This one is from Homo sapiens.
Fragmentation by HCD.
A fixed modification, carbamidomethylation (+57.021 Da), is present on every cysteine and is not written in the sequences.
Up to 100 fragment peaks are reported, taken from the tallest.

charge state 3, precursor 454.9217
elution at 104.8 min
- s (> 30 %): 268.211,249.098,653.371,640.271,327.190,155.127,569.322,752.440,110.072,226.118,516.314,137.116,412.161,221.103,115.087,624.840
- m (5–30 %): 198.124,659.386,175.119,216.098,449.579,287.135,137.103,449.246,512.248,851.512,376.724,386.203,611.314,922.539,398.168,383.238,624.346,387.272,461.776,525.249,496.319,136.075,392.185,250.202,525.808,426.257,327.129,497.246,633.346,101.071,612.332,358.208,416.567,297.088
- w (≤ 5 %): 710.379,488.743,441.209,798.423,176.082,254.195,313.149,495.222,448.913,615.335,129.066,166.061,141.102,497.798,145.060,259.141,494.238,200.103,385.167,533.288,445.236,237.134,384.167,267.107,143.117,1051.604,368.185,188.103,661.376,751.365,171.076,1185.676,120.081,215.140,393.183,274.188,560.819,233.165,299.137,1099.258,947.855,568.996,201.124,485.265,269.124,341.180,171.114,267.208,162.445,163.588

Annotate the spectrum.
y1 +R = 175.12; y2 +V = 274.19; y3 +I = 387.27; y4 +E = 516.31; y5 +H = 653.37; y5++ = 327.19; y6 +V = 752.44; y6++ = 376.72; y7 +V = 851.51; y7++ = 426.26; y8 +A = 922.54; y8++ = 461.78; y10++ +GA = 525.81; y11++ +S = 569.32; y12++ +Q = 633.35; b2 +PQ = 226.12; b3 +S = 313.15; b5 +GA = 441.21; b6 +A = 512.25; b7 +V = 611.31; b8 +V = 710.38; b10++ +HE = 488.74; y12-H2O++ = 624.35; y12-NH3++ = 624.84; b6-H2O = 494.24; b6-NH3 = 495.22; a2 = 198.12; prec-H2O+++ = 448.91; prec-NH3+++ = 449.25; internal GA = 129.07; internal AV-CO = 143.12; internal SG = 145.06; internal AV = 171.11; internal QS-CO = 188.10; internal GAA = 200.10; internal QS = 216.10; internal VH = 237.13; internal HE-H2O = 249.10; internal HE = 267.11; internal SGAA = 287.14; immonium Q = 101.07; immonium H = 110.07; prec-NH3+++ iso1 = 449.58

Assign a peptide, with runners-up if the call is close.
PQSGAAVVHEIVR (confidence 0.99)

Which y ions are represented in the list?
y1, y2, y3, y4, y5, y6, y7, y8, y10, y11 and y12.

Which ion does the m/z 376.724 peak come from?
m/z 376.724 is y6++: the last 6 residues (VHEIVR), charge 2+.

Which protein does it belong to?
Glutamate carboxypeptidase 2 (FOLH1, Q04609), residues 388 to 400.